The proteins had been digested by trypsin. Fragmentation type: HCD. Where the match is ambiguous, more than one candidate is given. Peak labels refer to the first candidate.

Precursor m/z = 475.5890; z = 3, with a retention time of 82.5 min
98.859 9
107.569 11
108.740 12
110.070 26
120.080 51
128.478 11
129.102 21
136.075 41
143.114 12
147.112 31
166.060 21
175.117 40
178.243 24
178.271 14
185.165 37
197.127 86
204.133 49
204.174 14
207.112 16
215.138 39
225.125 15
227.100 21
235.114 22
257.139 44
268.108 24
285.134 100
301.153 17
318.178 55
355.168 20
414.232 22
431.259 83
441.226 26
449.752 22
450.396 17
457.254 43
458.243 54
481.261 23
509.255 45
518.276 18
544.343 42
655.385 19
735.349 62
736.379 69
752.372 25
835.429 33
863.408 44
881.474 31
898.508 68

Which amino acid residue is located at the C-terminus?
Lysine [K].

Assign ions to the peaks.
y1 = 147.112; y2 = 204.133; y3 = 318.178; y4 = 431.259; y5 = 544.343; y8 = 898.508; y8(2+) = 449.752; y9(2+) = 518.276; y1-18 = 129.102; y3-17 = 301.153; y4-17 = 414.232; y6-17 = 655.385; y8-17 = 881.474; b2-18 = 225.125; b4-18 = 509.255; b6-18 = 735.349; b7-18 = 863.408; a2 = 215.138; internal PE = 227.100; internal FH-28 = 257.139; internal FH = 285.134; immonium H = 110.070; immonium F = 120.080

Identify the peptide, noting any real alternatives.
ELFHPEQLINGK - 0.99

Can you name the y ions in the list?
y1, y2, y3, y4, y5, y8 and y9.